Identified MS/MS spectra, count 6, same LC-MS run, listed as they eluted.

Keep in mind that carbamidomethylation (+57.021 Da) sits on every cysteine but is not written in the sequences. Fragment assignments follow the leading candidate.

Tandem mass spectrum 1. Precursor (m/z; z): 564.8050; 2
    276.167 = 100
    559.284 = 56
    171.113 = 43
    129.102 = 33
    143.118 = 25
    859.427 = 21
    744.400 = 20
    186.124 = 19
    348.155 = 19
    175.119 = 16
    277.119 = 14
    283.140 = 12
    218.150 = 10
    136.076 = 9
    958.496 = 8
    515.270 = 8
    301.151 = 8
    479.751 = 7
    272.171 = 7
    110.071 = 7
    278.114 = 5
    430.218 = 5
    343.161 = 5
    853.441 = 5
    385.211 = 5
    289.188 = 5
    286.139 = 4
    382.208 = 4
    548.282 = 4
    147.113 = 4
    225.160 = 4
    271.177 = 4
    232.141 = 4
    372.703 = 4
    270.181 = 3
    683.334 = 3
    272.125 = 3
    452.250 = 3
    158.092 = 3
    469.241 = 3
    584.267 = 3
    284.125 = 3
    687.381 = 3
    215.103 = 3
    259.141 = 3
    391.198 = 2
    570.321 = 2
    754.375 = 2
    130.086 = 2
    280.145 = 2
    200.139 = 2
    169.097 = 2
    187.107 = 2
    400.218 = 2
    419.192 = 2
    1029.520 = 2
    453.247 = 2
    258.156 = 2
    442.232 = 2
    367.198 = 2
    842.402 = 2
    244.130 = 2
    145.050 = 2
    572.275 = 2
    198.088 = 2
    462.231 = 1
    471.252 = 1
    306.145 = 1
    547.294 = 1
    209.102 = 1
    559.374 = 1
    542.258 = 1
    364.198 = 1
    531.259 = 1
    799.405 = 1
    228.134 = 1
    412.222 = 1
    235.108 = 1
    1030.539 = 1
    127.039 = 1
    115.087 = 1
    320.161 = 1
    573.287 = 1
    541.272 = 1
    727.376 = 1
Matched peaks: 143.118 [a2], 158.092 [y1-NH3], 169.097 [internal PA], 171.113 [b2], 175.119 [y1], 186.124 [internal GK], 187.107 [internal VD-CO], 215.103 [internal VD], 258.156 [y2-H2O], 259.141 [y2-NH3], 270.181 [b3], 272.125 [internal VDG], 276.167 [y2], 280.145 [y5²⁺], 284.125 [internal PAD], 286.139 [internal AVD], 301.151 [internal DGK], 343.161 [internal AVDG], 367.198 [b4-H2O], 372.703 [y7²⁺], 385.211 [b4], 400.218 [internal VDGK], 412.222 [internal KPAD], 430.218 [y8²⁺], 442.232 [b5], 462.231 [y4], 479.751 [y9²⁺], 515.270 [y10²⁺], 541.272 [y5-H2O], 542.258 [y5-NH3], 559.284 [y5], 570.321 [b6], 687.381 [y6], 727.376 [y7-NH3], 744.400 [y7], 842.402 [y8-NH3], 853.441 [b9], 859.427 [y8], 958.496 [y9]
Putative IDs:
  VAVDGKPADTR, 0.99

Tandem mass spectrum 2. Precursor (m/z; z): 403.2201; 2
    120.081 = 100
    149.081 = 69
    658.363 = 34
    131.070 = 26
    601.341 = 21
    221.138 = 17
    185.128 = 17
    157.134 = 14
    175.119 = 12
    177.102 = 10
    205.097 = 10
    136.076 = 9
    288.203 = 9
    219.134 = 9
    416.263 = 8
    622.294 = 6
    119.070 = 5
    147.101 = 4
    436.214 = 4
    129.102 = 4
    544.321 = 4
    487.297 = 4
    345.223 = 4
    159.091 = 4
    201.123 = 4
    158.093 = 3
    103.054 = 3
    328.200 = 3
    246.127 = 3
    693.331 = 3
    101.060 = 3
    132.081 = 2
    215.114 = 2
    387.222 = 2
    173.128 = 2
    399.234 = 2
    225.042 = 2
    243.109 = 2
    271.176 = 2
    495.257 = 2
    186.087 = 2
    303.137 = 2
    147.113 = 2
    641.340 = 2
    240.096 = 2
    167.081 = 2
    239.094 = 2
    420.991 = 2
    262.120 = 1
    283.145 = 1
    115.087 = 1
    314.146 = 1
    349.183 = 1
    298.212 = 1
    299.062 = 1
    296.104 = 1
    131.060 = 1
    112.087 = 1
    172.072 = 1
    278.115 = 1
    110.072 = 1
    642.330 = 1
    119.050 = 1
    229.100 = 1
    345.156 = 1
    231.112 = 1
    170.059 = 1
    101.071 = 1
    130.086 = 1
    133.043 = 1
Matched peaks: 112.087 [immonium R-NH3], 120.081 [immonium F], 158.093 [y1-NH3], 172.072 [internal GGG], 175.119 [y1], 177.102 [a2], 186.087 [internal GGA], 205.097 [b2], 243.109 [internal GGGA], 262.120 [b3], 271.176 [y2-NH3], 288.203 [y2], 328.200 [y3-NH3], 345.223 [y3], 399.234 [y4-NH3], 416.263 [y4], 487.297 [y5], 544.321 [y6], 601.341 [y7], 641.340 [y8-NH3], 658.363 [y8]
Putative IDs:
  FGGGAAGLR, 0.99

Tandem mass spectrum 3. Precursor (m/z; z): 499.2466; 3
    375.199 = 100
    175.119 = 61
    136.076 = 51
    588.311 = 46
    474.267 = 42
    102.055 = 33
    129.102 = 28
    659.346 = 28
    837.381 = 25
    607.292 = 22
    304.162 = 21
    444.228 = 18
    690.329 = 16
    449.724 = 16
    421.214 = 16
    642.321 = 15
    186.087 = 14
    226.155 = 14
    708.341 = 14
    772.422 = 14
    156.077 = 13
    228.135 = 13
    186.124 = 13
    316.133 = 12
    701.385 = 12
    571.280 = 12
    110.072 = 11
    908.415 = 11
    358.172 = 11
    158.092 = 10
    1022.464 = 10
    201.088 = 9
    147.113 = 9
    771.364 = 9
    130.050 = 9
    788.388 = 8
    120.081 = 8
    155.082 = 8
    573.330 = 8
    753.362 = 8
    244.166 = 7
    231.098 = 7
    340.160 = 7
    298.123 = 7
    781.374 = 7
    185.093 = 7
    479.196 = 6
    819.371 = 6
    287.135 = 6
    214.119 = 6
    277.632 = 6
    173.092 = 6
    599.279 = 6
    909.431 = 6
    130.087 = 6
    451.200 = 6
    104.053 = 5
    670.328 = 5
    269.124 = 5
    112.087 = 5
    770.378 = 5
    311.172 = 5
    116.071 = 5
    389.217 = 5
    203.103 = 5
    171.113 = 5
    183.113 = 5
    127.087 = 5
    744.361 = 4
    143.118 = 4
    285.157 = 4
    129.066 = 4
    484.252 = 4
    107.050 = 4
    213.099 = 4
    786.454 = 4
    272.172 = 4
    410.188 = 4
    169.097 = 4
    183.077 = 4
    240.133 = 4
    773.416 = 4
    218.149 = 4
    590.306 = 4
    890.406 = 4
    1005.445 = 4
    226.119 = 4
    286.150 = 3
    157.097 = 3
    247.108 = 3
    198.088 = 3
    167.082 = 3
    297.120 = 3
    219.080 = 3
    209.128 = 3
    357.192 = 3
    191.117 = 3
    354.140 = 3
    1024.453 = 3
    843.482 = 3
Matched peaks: 102.055 [immonium E], 104.053 [immonium M], 112.087 [immonium R-NH3], 136.076 [immonium Y], 143.118 [internal VA-CO], 157.097 [b3²⁺], 158.092 [y1-NH3], 167.082 [internal PS-H2O], 171.113 [internal VA], 173.092 [internal EA-CO], 175.119 [y1], 183.077 [internal EA-H2O], 185.093 [internal PS], 186.087 [internal AN], 186.124 [internal NV-CO], 201.088 [internal EA], 203.103 [internal TE-CO], 209.128 [b2-NH3], 214.119 [internal NV], 219.080 [internal SM], 226.155 [b2], 231.098 [internal TE], 285.157 [internal ANV], 286.150 [y2-H2O], 287.135 [y2-NH3], 298.123 [internal PSM-H2O], 304.162 [y2], 316.133 [internal PSM], 357.192 [y3-H2O], 358.172 [y3-NH3], 375.199 [y3], 410.188 [b7-H2O²⁺], 444.228 [b4], 474.267 [y4], 479.196 [internal PSMY], 571.280 [y5-NH3], 588.311 [y5], 607.292 [b5], 642.321 [y6-NH3], 659.346 [y6], 690.329 [b6-H2O], 708.341 [b6], 770.378 [y7-H2O], 771.364 [y7-NH3], 788.388 [y7], 819.371 [b7-H2O], 837.381 [b7], 890.406 [b8-H2O], 908.415 [b8], 1005.445 [b9-NH3], 1022.464 [b9]
Putative IDs:
  KPSMYTEANVAER, 0.99

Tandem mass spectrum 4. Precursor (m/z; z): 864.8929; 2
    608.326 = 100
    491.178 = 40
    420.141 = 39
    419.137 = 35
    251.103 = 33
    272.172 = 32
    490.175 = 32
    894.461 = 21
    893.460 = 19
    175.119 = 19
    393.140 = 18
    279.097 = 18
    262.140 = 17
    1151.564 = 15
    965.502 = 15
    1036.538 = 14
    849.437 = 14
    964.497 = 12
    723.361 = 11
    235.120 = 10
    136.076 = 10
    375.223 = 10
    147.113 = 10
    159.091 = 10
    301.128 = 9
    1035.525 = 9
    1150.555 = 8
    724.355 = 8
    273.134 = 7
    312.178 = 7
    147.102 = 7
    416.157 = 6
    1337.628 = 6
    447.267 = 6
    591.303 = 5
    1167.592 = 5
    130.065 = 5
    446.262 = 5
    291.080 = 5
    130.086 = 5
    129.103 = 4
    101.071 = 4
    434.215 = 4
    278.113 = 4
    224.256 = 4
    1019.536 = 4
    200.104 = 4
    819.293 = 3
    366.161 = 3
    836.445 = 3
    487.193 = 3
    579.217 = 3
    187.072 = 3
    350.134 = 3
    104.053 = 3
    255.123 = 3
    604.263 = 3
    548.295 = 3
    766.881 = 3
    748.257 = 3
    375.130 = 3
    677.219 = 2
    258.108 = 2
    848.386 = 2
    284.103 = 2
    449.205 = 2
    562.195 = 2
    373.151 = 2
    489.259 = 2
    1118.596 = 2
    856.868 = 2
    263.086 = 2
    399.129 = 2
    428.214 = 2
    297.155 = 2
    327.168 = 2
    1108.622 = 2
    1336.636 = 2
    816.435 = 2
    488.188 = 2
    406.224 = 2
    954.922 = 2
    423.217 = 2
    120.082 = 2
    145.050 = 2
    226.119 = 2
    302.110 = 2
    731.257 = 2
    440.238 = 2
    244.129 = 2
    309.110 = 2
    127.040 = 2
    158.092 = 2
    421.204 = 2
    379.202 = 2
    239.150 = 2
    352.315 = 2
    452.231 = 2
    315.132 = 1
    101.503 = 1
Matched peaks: 101.071 [immonium Q], 136.076 [immonium Y], 158.092 [y1-NH3], 159.091 [immonium W], 175.119 [y1], 200.104 [internal AAG], 251.103 [a2], 258.108 [internal DAA], 279.097 [b2], 297.155 [internal PAQ], 312.178 [y2], 315.132 [internal DAAG], 373.151 [internal WDA], 375.130 [b3-H2O], 393.140 [b3], 416.157 [internal NWD], 434.215 [internal PAQH], 440.238 [y3], 487.193 [internal NWDA], 562.195 [b4-NH3], 579.217 [b4], 591.303 [y5-NH3], 608.326 [y5], 677.219 [b5-NH3], 723.361 [y6], 748.257 [b6-NH3], 819.293 [b7-NH3], 836.445 [y7], 893.460 [y8], 894.461 [y8 isotope], 964.497 [y9], 965.502 [y9 isotope], 1035.525 [y10], 1150.555 [y11], 1336.636 [y12]
Putative IDs:
  DYNWDAAGIDPAQHR, 0.99

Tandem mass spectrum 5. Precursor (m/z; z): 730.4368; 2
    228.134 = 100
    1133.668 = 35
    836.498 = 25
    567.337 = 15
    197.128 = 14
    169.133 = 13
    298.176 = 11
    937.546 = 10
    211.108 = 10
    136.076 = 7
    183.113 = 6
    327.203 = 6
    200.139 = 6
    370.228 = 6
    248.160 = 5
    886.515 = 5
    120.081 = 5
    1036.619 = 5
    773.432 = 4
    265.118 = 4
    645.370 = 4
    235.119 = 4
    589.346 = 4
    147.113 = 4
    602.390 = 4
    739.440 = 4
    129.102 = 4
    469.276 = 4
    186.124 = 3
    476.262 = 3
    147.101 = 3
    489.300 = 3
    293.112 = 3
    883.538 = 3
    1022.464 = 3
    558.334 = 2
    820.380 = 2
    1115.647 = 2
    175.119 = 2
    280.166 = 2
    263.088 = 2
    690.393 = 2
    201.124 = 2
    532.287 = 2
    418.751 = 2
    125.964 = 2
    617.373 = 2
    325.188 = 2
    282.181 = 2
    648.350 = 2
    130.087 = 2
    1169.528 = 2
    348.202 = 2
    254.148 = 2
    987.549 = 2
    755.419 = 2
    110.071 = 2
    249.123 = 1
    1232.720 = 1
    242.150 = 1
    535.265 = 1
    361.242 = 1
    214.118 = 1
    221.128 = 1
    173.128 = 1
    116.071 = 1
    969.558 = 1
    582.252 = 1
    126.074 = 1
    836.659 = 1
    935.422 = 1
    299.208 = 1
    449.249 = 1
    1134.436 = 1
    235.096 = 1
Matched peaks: 110.071 [immonium H], 129.102 [y1-H2O], 130.087 [y1-NH3], 147.113 [y1], 169.133 [internal VP-CO], 173.128 [internal VT-CO], 183.113 [internal VT-H2O], 186.124 [internal NV-CO], 197.128 [internal VP], 200.139 [a2], 201.124 [internal VT], 211.108 [b2-NH3], 214.118 [internal NV], 228.134 [b2], 235.119 [internal PH], 242.150 [internal LQ], 248.160 [y2], 280.166 [internal PVT-H2O], 298.176 [internal PVT], 299.208 [a3], 327.203 [b3], 348.202 [internal PHL], 361.242 [y3], 370.228 [y6²⁺], 418.751 [y7²⁺], 449.249 [internal TPHL], 469.276 [y8²⁺], 476.262 [internal PHLQ], 489.300 [y4], 532.287 [internal PVTPH], 558.334 [y10-H2O²⁺], 567.337 [y10²⁺], 589.346 [internal PHLQI], 602.390 [y5], 645.370 [internal PVTPHL], 690.393 [internal PHLQIT], 739.440 [y6], 836.498 [y7], 937.546 [y8], 1036.619 [y9], 1115.647 [y10-H2O], 1133.668 [y10]
Putative IDs:
  LNVPVTPHLQITK, 0.99

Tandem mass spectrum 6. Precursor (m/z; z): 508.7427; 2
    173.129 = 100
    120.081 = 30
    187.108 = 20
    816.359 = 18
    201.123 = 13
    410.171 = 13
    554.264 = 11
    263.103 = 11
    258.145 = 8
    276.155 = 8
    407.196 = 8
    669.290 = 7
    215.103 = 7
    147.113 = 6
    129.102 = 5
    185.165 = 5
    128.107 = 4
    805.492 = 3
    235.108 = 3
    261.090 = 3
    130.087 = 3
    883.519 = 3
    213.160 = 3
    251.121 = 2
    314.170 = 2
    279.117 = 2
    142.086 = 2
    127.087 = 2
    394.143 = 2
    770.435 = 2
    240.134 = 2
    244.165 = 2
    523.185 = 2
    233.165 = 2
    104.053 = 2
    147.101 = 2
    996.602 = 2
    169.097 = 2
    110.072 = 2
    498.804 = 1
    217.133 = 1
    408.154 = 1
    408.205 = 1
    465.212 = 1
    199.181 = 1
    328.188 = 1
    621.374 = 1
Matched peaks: 104.053 [immonium M], 120.081 [immonium F], 129.102 [y1-H2O], 130.087 [y1-NH3], 147.113 [y1], 173.129 [a2], 201.123 [b2], 235.108 [internal FD-CO], 251.121 [internal FM-CO], 258.145 [y2-H2O], 261.090 [internal ME], 263.103 [internal FD], 276.155 [y2], 279.117 [internal FM], 394.143 [internal DFM], 407.196 [y3], 410.171 [internal FDF], 523.185 [internal DFME], 554.264 [y4], 669.290 [y5], 816.359 [y6]
Putative IDs:
  SLFDFMEK, 0.99
Likely interfering peptide: DVVDVLLLRPCPK [z=3] - 215.103 [b2], 244.165 [y2], 314.170 [b3], 770.435 [y6], 883.519 [y7], 996.602 [y8]

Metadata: Organism: Chlamydomonas reinhardtii. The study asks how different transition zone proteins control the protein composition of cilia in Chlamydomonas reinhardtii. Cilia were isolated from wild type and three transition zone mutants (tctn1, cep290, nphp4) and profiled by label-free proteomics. Sample details: strain: 21gr (CC-1690, mt+); genotype: wild type; material: cilia. Proteins were cut into peptides with trypsin. Precursors were fragmented using HCD; instrument: Q Exactive HF.